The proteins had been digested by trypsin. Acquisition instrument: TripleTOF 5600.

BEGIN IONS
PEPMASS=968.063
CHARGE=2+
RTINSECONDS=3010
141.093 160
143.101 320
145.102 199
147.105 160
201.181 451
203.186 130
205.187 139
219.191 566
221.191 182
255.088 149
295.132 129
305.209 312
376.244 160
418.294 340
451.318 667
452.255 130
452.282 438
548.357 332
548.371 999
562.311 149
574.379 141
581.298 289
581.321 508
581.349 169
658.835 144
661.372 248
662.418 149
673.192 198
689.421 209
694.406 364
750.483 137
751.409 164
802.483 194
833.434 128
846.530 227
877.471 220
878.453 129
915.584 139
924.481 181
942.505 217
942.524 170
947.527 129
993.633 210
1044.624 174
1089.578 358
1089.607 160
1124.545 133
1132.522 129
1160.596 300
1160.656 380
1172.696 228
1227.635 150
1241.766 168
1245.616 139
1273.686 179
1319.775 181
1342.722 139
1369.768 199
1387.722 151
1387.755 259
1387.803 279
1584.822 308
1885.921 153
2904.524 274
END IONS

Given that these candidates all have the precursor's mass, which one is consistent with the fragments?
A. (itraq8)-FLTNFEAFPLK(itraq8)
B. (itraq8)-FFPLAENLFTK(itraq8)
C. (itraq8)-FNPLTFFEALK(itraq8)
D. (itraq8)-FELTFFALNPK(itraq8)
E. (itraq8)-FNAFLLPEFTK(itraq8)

D, (itraq8)-FELTFFALNPK(itraq8). Count of matched b and y ions: 2 for A, 2 for B, 2 for C, 10 for D and 2 for E.

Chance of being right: 99%
Peak assignments: 451.318: y1; 452.282: b1; 548.371: y2; 581.321: b2; 662.418: y3; 694.406: b3; 846.530: y5; 942.524: b5; 1089.578: b6; 1387.755: b9